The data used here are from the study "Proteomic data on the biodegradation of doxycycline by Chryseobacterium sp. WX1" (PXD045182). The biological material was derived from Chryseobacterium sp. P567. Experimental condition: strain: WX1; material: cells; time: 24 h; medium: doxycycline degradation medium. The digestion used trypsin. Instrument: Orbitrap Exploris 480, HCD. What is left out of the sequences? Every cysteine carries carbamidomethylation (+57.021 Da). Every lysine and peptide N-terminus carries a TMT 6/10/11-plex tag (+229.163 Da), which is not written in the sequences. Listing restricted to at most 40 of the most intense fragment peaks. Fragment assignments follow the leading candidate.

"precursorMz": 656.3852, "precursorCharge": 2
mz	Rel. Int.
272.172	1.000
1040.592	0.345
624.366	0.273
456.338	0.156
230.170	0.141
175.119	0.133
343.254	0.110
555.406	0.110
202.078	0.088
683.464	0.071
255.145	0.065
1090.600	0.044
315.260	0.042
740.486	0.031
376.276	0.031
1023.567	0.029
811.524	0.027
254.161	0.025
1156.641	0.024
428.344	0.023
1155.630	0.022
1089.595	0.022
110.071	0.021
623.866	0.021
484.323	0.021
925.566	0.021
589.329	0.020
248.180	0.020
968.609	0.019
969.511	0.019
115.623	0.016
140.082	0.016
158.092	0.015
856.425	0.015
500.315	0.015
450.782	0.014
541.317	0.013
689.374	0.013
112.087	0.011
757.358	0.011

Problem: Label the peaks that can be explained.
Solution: 175.119 -> y1+, 272.172 -> y2+, 757.358 -> y7+, 856.425 -> y8+, 969.511 -> y9+, 343.254 -> b1+, 456.338 -> b2+, 555.406 -> b3+, 683.464 -> b4+, 740.486 -> b5+, 811.524 -> b6+, 925.566 -> b7+, 1040.592 -> b8+, 158.092 -> y1-NH3+, 254.161 -> y2-H2O+, 255.145 -> y2-NH3+, 1023.567 -> b8-NH3+, 315.260 -> a1+, 428.344 -> a2+, 112.087 -> Imm-R-NH3, 230.170 -> whole tag

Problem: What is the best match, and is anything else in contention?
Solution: LIVQGANDPR
Match probability: 99%

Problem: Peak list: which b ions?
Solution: b1, b2, b3, b4, b5, b6, b7 and b8.

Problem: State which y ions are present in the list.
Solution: y1, y2, y7, y8 and y9.

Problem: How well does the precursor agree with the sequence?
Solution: Theoretical m/z = 656.3827, thus error = +3.7 ppm.